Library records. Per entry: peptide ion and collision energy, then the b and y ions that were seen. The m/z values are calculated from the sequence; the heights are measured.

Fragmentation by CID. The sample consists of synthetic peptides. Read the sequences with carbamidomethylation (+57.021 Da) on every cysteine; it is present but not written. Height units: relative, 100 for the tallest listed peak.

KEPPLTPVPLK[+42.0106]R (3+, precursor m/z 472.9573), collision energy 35
278.184/37.0 = y4²⁺
333.695/15.0 = b6²⁺
345.224/2.0 = y2
376.245/100.0 = y6²⁺
382.221/10.0 = b7²⁺
426.769/6.0 = y7²⁺
431.755/73.0 = b8²⁺
458.309/10.0 = y3
531.837/1.0 = y9²⁺
555.361/79.0 = y4
565.334/8.0 = b5
580.364/1.0 = y10²⁺
621.876/1.0 = b11²⁺
654.430/3.0 = y5
666.382/44.0 = b6
751.482/14.0 = y6
862.503/10.0 = b8

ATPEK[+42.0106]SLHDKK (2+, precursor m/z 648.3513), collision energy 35
275.208/10.0 = y2
390.235/2.0 = y3
449.261/1.0 = y7²⁺
527.294/3.0 = y4
562.309/100.0 = y9²⁺
575.299/1.0 = b10²⁺
612.833/3.0 = y10²⁺
727.410/4.0 = y6
897.515/4.0 = y7
906.468/3.0 = b8
1021.495/16.0 = b9
1123.611/7.0 = y9
1149.590/4.0 = b10

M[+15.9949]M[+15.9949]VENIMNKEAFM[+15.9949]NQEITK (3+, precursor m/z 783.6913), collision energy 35
248.160/6.2 = y2
295.078/12.5 = b2
361.245/6.2 = y3
366.698/4.2 = y6²⁺
394.146/8.3 = b3
440.216/4.2 = y7²⁺
490.287/10.4 = y4
513.750/14.6 = y8²⁺
523.189/10.4 = b4
549.268/4.2 = y9²⁺
562.251/2.1 = b9²⁺
613.790/6.2 = y10²⁺
618.346/10.4 = y5
626.772/10.4 = b10²⁺
637.232/12.5 = b5
662.291/35.4 = b11²⁺
677.837/12.5 = y11²⁺
732.389/39.6 = y6
734.859/33.3 = y12²⁺
735.825/33.3 = b12²⁺
750.316/29.2 = b6
800.379/39.6 = y13²⁺
809.343/6.2 = b13²⁺
856.921/6.2 = y14²⁺
879.424/25.0 = y7
881.357/10.4 = b7
913.942/33.3 = y15²⁺
930.393/6.2 = b15²⁺
978.464/100.0 = y16²⁺
995.399/16.7 = b8
1026.492/27.1 = y8
1027.998/68.8 = y17²⁺
1051.457/45.8 = b17²⁺
1097.530/14.6 = y9
1101.981/22.9 = b18²⁺
1123.495/2.1 = b9
1226.572/8.3 = y10
1323.574/4.2 = b11

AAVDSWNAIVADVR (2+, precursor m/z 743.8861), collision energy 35
242.150/3.0 = b3
274.187/49.0 = y2
357.177/6.0 = b4
389.214/30.0 = y3
444.209/7.0 = b5
460.251/68.0 = y4
559.320/100.0 = y5
565.801/1.0 = y10²⁺
623.315/3.0 = y11²⁺
630.288/15.0 = b6
672.404/79.0 = y6
708.367/3.0 = y13²⁺
815.368/26.0 = b8
857.484/64.0 = y8
928.452/45.0 = b9
1027.521/46.0 = b10
1043.563/34.0 = y9
1098.558/22.0 = b11
1130.595/24.0 = y10
1213.585/18.0 = b12
1245.622/27.0 = y11
1312.653/7.0 = b13
1344.691/1.0 = y12

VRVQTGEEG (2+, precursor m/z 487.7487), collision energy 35
205.082/11.0 = y2
256.177/9.0 = b2
334.124/2.0 = y3
355.245/5.0 = b3
385.711/11.0 = b7²⁺
391.146/6.0 = y4
438.215/4.0 = y8²⁺
450.233/100.0 = b8²⁺
483.304/9.0 = b4
584.352/17.0 = b5
620.252/2.0 = y6
641.373/5.0 = b6
719.321/7.0 = y7
770.416/41.0 = b7

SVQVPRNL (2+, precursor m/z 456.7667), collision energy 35
187.108/15.0 = b2
250.153/8.0 = y4²⁺
315.166/36.0 = b3
363.716/86.0 = y6²⁺
391.219/2.0 = b7²⁺
402.246/2.0 = y3
413.251/2.0 = y7²⁺
414.235/46.0 = b4
499.299/100.0 = y4
598.367/39.0 = y5
667.389/1.0 = b6
726.426/34.0 = y6